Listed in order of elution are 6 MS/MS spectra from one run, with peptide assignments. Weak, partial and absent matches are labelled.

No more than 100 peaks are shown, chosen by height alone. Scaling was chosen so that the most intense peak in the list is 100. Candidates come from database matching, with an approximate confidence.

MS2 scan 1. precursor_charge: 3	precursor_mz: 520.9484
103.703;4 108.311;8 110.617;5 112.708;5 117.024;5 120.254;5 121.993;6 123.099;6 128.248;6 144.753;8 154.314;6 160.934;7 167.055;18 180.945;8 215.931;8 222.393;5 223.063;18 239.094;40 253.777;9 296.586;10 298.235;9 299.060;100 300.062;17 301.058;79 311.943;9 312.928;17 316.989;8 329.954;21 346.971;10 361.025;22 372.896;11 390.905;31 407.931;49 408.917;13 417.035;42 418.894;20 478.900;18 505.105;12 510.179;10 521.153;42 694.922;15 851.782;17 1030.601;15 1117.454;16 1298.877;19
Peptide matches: unidentified

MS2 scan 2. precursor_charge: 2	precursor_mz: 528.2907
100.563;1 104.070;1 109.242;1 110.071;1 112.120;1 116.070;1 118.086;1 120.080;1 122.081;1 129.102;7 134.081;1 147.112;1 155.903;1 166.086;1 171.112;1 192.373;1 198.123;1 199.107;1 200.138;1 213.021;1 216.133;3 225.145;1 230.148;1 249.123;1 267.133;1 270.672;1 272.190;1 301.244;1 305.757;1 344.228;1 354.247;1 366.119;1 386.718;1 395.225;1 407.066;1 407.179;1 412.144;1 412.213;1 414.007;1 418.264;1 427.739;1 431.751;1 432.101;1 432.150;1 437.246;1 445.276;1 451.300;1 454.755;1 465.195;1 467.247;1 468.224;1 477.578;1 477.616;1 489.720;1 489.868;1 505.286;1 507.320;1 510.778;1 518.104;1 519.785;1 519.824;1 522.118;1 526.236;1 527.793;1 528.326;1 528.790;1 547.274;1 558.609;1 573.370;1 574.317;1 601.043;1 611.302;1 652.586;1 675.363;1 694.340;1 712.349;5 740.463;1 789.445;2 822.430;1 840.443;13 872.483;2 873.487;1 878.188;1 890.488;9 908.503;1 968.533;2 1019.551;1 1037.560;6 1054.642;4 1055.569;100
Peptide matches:
  SKKTKSETF 0.98
PTMs: none; From protein: Exosome complex component 10 (EXOSC10, E1BMZ5); Taxon: Bos taurus
Peak labels: p = 1055.569 | y7 = 840.443 | b8 = 890.488 | y6 = 712.349 | b2 = 216.133 | b7 = 789.445 | b8-H2O = 872.483 | y8 = 968.533 | y2 = 267.133 | y1 = 166.086 | y7-H2O = 822.430 | y5 = 611.302 | b5 = 573.370 | b2-H2O = 198.123 | b3 = 344.228 | b4 = 445.276 | b7++ = 395.225 | imm F = 120.080 | b2-NH3 = 199.107 | y6-H2O = 694.340 | b8-H2O iso1 = 873.487 | y4-H2O = 465.195 | y2-H2O = 249.123 | y7-NH3++ = 412.213

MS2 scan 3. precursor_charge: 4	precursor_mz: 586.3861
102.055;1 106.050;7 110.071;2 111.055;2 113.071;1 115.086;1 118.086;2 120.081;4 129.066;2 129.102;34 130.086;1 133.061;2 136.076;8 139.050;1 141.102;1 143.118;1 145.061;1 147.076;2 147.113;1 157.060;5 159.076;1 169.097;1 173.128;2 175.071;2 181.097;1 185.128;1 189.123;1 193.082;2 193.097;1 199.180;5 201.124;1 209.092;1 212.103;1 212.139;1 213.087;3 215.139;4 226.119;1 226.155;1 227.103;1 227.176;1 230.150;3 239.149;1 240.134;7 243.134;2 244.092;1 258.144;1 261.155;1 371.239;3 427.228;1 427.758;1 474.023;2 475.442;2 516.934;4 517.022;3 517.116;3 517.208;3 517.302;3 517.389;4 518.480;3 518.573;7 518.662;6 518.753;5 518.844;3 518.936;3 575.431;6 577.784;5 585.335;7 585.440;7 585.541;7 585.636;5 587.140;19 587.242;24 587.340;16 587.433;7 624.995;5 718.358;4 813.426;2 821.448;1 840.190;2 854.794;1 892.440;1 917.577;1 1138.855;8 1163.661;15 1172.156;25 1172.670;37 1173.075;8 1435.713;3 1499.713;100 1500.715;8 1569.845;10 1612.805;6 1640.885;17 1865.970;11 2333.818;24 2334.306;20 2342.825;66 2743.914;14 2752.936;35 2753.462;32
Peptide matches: no reliable match

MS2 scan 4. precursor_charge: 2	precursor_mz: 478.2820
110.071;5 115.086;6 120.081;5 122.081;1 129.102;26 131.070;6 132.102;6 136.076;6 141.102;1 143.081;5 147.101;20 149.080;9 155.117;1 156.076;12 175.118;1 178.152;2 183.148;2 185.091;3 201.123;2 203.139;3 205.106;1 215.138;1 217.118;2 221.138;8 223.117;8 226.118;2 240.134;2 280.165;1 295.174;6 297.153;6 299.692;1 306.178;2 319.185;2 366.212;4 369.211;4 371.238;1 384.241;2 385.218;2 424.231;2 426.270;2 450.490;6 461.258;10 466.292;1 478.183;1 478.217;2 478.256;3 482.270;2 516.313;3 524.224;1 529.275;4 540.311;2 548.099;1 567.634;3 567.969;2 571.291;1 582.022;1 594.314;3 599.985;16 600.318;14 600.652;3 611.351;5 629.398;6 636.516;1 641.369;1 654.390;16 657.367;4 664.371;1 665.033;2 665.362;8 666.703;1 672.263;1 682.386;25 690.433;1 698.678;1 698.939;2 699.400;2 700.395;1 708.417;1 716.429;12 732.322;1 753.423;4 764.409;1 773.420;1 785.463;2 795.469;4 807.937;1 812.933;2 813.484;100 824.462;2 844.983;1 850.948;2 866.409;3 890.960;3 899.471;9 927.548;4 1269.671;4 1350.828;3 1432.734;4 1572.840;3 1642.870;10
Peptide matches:
  AAPSLKNAAL 0.98
PTMs: none
Peak labels: y8 = 813.484 | b7 = 682.386 | a7 = 654.390 | y7 = 716.429 | b7-NH3 = 665.362 | y1 = 132.102 | y6 = 629.398 | a2 = 115.086 | b2 = 143.081 | int. PSLKNA = 611.351 | y8-H2O = 795.469 | b8 = 753.423 | int. APSL = 369.211 | y5 = 516.313 | y2 = 203.139 | int. KNAA = 385.218 | b9 = 824.462 | b3 = 240.134 | int. PSLK = 426.270 | y7-NH3 = 699.400 | int. PSLKN = 540.311 | b7-H2O = 664.371
Looks chimeric with: LPQSRFSYFKKYPIH/4 at m/z 478.51, with y1 = 156.076 | y3 = 366.212 | y4 = 529.275 | y5 = 657.367 | y6 = 785.463 | b13 = 1642.870

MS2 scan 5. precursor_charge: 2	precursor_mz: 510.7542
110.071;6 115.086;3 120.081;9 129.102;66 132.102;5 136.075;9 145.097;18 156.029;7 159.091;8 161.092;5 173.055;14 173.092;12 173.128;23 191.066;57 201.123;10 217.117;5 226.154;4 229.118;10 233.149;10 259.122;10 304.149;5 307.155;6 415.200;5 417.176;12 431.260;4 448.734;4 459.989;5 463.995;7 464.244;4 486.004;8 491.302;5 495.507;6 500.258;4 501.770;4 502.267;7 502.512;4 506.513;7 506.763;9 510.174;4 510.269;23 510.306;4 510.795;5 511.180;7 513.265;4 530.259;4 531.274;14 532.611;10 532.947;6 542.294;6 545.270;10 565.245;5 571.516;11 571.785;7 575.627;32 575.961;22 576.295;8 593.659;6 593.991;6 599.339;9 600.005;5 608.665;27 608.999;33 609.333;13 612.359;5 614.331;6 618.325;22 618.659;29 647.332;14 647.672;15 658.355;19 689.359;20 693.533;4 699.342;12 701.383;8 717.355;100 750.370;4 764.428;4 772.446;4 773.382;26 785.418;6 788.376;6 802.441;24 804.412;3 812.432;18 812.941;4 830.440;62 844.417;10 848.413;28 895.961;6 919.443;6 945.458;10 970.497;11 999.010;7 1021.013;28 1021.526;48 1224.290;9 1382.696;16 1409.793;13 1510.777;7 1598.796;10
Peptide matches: none found

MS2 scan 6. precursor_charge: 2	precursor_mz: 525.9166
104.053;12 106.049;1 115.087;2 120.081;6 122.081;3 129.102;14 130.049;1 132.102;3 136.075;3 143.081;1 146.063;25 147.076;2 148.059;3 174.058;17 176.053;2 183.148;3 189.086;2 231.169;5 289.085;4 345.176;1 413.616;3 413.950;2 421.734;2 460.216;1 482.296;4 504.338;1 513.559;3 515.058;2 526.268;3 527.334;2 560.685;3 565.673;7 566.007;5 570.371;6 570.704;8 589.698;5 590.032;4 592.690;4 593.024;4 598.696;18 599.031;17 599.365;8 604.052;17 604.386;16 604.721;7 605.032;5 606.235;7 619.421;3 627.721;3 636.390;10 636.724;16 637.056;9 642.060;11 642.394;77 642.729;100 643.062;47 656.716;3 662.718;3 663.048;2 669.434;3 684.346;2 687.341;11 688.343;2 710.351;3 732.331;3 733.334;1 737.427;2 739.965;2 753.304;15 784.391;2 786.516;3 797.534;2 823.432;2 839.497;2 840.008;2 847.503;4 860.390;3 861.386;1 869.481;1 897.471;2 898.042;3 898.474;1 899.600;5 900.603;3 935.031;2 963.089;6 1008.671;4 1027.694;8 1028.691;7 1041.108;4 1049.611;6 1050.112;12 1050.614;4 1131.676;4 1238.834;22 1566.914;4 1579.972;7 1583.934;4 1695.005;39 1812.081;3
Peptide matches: no peptide assigned

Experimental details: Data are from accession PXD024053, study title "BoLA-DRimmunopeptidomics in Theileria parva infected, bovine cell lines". Source species: Bos taurus. Undigested sample; no protease applied.